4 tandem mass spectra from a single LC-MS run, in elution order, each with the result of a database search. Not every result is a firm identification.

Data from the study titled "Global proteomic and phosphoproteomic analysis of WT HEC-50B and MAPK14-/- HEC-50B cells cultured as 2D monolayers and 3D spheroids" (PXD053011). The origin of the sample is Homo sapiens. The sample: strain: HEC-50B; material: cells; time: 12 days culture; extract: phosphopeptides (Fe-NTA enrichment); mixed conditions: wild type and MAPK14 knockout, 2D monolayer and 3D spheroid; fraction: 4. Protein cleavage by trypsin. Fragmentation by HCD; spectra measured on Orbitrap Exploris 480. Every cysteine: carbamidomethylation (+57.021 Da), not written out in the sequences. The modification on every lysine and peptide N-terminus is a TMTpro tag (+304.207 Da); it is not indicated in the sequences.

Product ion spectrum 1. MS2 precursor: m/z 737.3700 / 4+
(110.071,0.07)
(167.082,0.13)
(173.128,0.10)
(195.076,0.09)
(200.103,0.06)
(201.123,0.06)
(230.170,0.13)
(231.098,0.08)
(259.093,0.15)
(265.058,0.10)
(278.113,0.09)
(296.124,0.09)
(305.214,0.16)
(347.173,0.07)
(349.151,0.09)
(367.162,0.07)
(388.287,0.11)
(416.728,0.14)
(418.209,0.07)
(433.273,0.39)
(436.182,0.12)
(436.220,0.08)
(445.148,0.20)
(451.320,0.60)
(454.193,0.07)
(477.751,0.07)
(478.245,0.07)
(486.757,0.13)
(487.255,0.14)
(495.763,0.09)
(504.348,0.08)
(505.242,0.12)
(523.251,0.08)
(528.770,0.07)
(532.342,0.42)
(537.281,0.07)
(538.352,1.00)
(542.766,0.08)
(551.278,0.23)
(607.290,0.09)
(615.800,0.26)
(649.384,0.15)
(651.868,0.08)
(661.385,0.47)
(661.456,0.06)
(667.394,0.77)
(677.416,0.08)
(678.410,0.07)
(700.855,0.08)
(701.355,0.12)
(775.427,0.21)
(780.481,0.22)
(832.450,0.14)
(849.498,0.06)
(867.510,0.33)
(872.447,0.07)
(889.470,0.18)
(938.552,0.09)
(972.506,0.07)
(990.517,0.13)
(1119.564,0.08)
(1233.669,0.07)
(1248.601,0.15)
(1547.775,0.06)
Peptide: QVENGGTEEVAQPS[+79.9663]PTASLESK
P(correct): 95%
Competing matches: nothing close
Precursor mass error: -0.2 ppm | Bond coverage: 16 of 21 | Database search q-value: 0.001 | Species: Homo sapiens | Residues whose order the peaks leave open: V10-Q12, P13-T16
Matched peaks:
(110.071,0.07) (n/a)
(167.082,0.13) (n/a)
(173.128,0.10) (SL-28 internal)
(195.076,0.09) (n/a)
(200.103,0.06) (AQ internal)
(201.123,0.06) (SL internal)
(230.170,0.13) (n/a)
(231.098,0.08) (TE internal)
(259.093,0.15) (EE internal)
(265.058,0.10) (PS[+79.9663] internal)
(278.113,0.09) (n/a)
(296.124,0.09) (n/a)
(305.214,0.16) (tag ion)
(347.173,0.07) (n/a)
(349.151,0.09) (n/a)
(367.162,0.07) (n/a)
(388.287,0.11) (n/a)
(416.728,0.14) (n/a)
(418.209,0.07) (n/a)
(433.273,0.39) (b1)
(436.182,0.12) (n/a)
(436.220,0.08) (n/a)
(445.148,0.20) (n/a)
(451.320,0.60) (y1)
(454.193,0.07) (n/a)
(477.751,0.07) (n/a)
(478.245,0.07) (n/a)
(486.757,0.13) (n/a)
(487.255,0.14) (n/a)
(495.763,0.09) (n/a)
(504.348,0.08) (a2)
(505.242,0.12) (n/a)
(523.251,0.08) (n/a)
(528.770,0.07) (n/a)
(532.342,0.42) (b2)
(537.281,0.07) (n/a)
(538.352,1.00) (y2)
(542.766,0.08) (n/a)
(551.278,0.23) (n/a)
(607.290,0.09) (n/a)
(615.800,0.26) (n/a)
(649.384,0.15) (y3-18)
(651.868,0.08) (y10-98^2+)
(661.385,0.47) (b3)
(661.456,0.06) (n/a)
(667.394,0.77) (y3)
(677.416,0.08) (n/a)
(678.410,0.07) (n/a)
(700.855,0.08) (y10^2+)
(701.355,0.12) (y10^2+ 13C)
(775.427,0.21) (b4)
(780.481,0.22) (y4)
(832.450,0.14) (b5)
(849.498,0.06) (y5-18)
(867.510,0.33) (y5)
(872.447,0.07) (b6-17)
(889.470,0.18) (b6)
(938.552,0.09) (y6)
(972.506,0.07) (b7-18)
(990.517,0.13) (b7)
(1119.564,0.08) (b8)
(1233.669,0.07) (n/a)
(1248.601,0.15) (b9)
(1547.775,0.06) (n/a)

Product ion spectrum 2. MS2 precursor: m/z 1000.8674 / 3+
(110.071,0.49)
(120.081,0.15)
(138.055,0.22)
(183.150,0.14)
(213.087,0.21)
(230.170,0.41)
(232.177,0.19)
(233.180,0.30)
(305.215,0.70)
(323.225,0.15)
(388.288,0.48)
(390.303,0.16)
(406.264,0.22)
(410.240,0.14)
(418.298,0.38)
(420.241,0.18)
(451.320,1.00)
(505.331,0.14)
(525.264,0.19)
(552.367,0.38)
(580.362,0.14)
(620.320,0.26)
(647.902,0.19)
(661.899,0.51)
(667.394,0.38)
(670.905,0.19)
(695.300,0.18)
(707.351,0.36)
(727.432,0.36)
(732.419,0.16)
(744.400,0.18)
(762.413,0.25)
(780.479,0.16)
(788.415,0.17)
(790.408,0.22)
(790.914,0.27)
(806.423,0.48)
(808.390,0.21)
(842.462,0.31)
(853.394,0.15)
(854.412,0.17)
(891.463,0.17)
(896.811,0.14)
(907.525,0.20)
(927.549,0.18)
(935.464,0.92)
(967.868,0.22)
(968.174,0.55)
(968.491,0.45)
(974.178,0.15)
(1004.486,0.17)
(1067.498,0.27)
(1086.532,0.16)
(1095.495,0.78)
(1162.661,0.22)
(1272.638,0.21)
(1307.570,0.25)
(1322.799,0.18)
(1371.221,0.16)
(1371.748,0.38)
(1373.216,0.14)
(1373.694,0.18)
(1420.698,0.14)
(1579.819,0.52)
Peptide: LSS[+79.9663]ASTGKPPLSVEDDFEK selected as M+1
P(correct): 55%
Competing matches: LSSAS[+79.9663]TGKPPLSVEDDFEK selected as M+1 - 40%; LSSAST[+79.9663]GKPPLSVEDDFEK selected as M+1 - 5%
The doubt is over which residue is modified.
Matched peaks for the leading candidate:
(110.071,0.49) (n/a)
(120.081,0.15) (imm F)
(138.055,0.22) (n/a)
(183.150,0.14) (n/a)
(213.087,0.21) (n/a)
(230.170,0.41) (n/a)
(232.177,0.19) (n/a)
(233.180,0.30) (n/a)
(305.215,0.70) (tag ion)
(323.225,0.15) (n/a)
(388.288,0.48) (n/a)
(390.303,0.16) (a1)
(406.264,0.22) (n/a)
(410.240,0.14) (n/a)
(418.298,0.38) (b1)
(420.241,0.18) (n/a)
(451.320,1.00) (y1)
(505.331,0.14) (b2)
(525.264,0.19) (n/a)
(552.367,0.38) (n/a)
(580.362,0.14) (y2)
(620.320,0.26) (n/a)
(647.902,0.19) (n/a)
(661.899,0.51) (b8-98^2+)
(667.394,0.38) (n/a)
(670.905,0.19) (n/a)
(695.300,0.18) (n/a)
(707.351,0.36) (n/a)
(727.432,0.36) (y3)
(732.419,0.16) (b5-98)
(744.400,0.18) (n/a)
(762.413,0.25) (n/a)
(780.479,0.16) (n/a)
(788.415,0.17) (n/a)
(790.408,0.22) (y11^2+)
(790.914,0.27) (y11^2+ 13C)
(806.423,0.48) (n/a)
(808.390,0.21) (n/a)
(842.462,0.31) (y4)
(853.394,0.15) (n/a)
(854.412,0.17) (n/a)
(891.463,0.17) (n/a)
(896.811,0.14) (n/a)
(907.525,0.20) (n/a)
(927.549,0.18) (n/a)
(935.464,0.92) (n/a)
(967.868,0.22) (prec-98^3+)
(968.174,0.55) (n/a)
(968.491,0.45) (n/a)
(974.178,0.15) (n/a)
(1004.486,0.17) (n/a)
(1067.498,0.27) (n/a)
(1086.532,0.16) (y6)
(1095.495,0.78) (n/a)
(1162.661,0.22) (n/a)
(1272.638,0.21) (y8)
(1307.570,0.25) (n/a)
(1322.799,0.18) (b8-98)
(1371.221,0.16) (n/a)
(1371.748,0.38) (n/a)
(1373.216,0.14) (n/a)
(1373.694,0.18) (n/a)
(1420.698,0.14) (n/a)
(1579.819,0.52) (y11)

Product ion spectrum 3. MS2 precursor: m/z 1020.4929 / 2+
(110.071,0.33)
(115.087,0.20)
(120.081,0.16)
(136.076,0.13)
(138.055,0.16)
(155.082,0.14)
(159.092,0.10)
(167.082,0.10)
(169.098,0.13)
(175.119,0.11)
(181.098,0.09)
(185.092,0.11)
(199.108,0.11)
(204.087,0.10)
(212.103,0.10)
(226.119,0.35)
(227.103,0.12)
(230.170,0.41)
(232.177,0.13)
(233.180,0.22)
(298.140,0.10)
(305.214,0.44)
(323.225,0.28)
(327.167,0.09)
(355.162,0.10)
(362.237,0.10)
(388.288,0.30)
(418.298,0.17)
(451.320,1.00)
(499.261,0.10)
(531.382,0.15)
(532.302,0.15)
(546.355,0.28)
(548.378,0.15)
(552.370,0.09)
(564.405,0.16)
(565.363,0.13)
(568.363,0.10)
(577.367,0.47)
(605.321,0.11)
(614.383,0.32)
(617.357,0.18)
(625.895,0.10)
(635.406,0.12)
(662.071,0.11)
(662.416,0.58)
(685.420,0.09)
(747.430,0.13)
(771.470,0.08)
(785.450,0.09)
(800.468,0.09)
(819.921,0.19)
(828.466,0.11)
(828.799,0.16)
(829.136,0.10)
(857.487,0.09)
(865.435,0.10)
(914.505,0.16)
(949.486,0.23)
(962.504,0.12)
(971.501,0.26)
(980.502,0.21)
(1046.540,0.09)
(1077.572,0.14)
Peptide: GTS[+79.9663]FGEYGGWYK
P(correct): 85%
Competing matches: GT[+79.9663]SFGEYGGWYK - 15%
The doubt is over which residue is modified.
Precursor mass error: +1.3 ppm | Bond coverage: 7 of 11 | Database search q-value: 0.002 | Species: Homo sapiens | Residues whose order the peaks leave open: T2-E6
Matched peaks for the leading candidate:
(110.071,0.33) (n/a)
(115.087,0.20) (n/a)
(120.081,0.16) (imm F)
(136.076,0.13) (imm Y)
(138.055,0.16) (n/a)
(155.082,0.14) (n/a)
(159.092,0.10) (imm W)
(167.082,0.10) (n/a)
(169.098,0.13) (n/a)
(175.119,0.11) (n/a)
(181.098,0.09) (n/a)
(185.092,0.11) (n/a)
(199.108,0.11) (n/a)
(204.087,0.10) (n/a)
(212.103,0.10) (n/a)
(226.119,0.35) (n/a)
(227.103,0.12) (n/a)
(230.170,0.41) (n/a)
(232.177,0.13) (n/a)
(233.180,0.22) (n/a)
(298.140,0.10) (n/a)
(305.214,0.44) (tag ion)
(323.225,0.28) (n/a)
(327.167,0.09) (n/a)
(355.162,0.10) (n/a)
(362.237,0.10) (b1)
(388.288,0.30) (n/a)
(418.298,0.17) (n/a)
(451.320,1.00) (y1)
(499.261,0.10) (n/a)
(531.382,0.15) (n/a)
(532.302,0.15) (b3-98)
(546.355,0.28) (n/a)
(548.378,0.15) (n/a)
(552.370,0.09) (n/a)
(564.405,0.16) (n/a)
(565.363,0.13) (n/a)
(568.363,0.10) (n/a)
(577.367,0.47) (n/a)
(605.321,0.11) (n/a)
(614.383,0.32) (y2)
(617.357,0.18) (n/a)
(625.895,0.10) (n/a)
(635.406,0.12) (n/a)
(662.071,0.11) (n/a)
(662.416,0.58) (n/a)
(685.420,0.09) (n/a)
(747.430,0.13) (n/a)
(771.470,0.08) (n/a)
(785.450,0.09) (n/a)
(800.468,0.09) (y3)
(819.921,0.19) (n/a)
(828.466,0.11) (n/a)
(828.799,0.16) (n/a)
(829.136,0.10) (n/a)
(857.487,0.09) (y4)
(865.435,0.10) (b6-98)
(914.505,0.16) (y5)
(949.486,0.23) (n/a)
(962.504,0.12) (n/a)
(971.501,0.26) (prec-98^2+)
(980.502,0.21) (n/a)
(1046.540,0.09) (n/a)
(1077.572,0.14) (y6)

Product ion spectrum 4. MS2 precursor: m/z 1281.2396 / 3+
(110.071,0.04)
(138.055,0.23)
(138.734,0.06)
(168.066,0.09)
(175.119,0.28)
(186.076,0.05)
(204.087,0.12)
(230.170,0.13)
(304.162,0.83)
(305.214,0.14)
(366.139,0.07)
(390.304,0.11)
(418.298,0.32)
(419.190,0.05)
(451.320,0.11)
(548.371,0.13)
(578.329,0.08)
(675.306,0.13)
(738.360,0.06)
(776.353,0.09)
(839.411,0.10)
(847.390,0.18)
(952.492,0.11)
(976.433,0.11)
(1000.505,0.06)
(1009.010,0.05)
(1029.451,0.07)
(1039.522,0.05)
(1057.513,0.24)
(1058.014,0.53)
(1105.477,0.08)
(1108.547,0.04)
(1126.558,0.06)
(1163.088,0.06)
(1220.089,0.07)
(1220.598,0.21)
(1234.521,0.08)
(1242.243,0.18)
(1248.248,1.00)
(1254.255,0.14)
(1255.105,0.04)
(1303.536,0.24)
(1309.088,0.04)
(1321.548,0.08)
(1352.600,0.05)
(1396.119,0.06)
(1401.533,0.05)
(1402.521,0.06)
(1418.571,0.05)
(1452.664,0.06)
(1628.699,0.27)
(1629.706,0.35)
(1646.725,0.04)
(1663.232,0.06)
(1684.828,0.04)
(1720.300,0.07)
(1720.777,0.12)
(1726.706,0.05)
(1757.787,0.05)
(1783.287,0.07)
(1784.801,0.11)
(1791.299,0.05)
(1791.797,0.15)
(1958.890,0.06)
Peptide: LCCTLSSLSSAAETGRDPLDS[+79.9663]EEEATGAQDER selected as M+2
P(correct): 99%
Competing matches: nothing close
Bond coverage: 19 of 31 | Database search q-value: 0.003 | Residues whose order the peaks leave open: L8-E13, T14-D17, P18-D20, G27-Q29
Matched peaks:
(110.071,0.04) (n/a)
(138.055,0.23) (n/a)
(138.734,0.06) (n/a)
(168.066,0.09) (n/a)
(175.119,0.28) (y1)
(186.076,0.05) (n/a)
(204.087,0.12) (n/a)
(230.170,0.13) (n/a)
(304.162,0.83) (y2)
(305.214,0.14) (tag ion)
(366.139,0.07) (n/a)
(390.304,0.11) (a1)
(418.298,0.32) (b1)
(419.190,0.05) (y3)
(451.320,0.11) (n/a)
(548.371,0.13) (n/a)
(578.329,0.08) (b2)
(675.306,0.13) (y6)
(738.360,0.06) (b3)
(776.353,0.09) (y7)
(839.411,0.10) (b4)
(847.390,0.18) (y8)
(952.492,0.11) (b5)
(976.433,0.11) (y9)
(1000.505,0.06) (n/a)
(1009.010,0.05) (n/a)
(1029.451,0.07) (y19-98^2+)
(1039.522,0.05) (b6)
(1057.513,0.24) (b17^2+)
(1058.014,0.53) (b17^2+ 13C)
(1105.477,0.08) (y10)
(1108.547,0.04) (b7-18)
(1126.558,0.06) (b7)
(1163.088,0.06) (n/a)
(1220.089,0.07) (b20^2+)
(1220.598,0.21) (b20^2+ 13C)
(1234.521,0.08) (y11)
(1242.243,0.18) (n/a)
(1248.248,1.00) (n/a)
(1254.255,0.14) (n/a)
(1255.105,0.04) (n/a)
(1303.536,0.24) (y12-98)
(1309.088,0.04) (n/a)
(1321.548,0.08) (n/a)
(1352.600,0.05) (n/a)
(1396.119,0.06) (n/a)
(1401.533,0.05) (n/a)
(1402.521,0.06) (n/a)
(1418.571,0.05) (y13-98)
(1452.664,0.06) (n/a)
(1628.699,0.27) (y15-98)
(1629.706,0.35) (y15-98 13C)
(1646.725,0.04) (n/a)
(1663.232,0.06) (n/a)
(1684.828,0.04) (b13)
(1720.300,0.07) (n/a)
(1720.777,0.12) (n/a)
(1726.706,0.05) (n/a)
(1757.787,0.05) (n/a)
(1783.287,0.07) (n/a)
(1784.801,0.11) (n/a)
(1791.299,0.05) (n/a)
(1791.797,0.15) (n/a)
(1958.890,0.06) (n/a)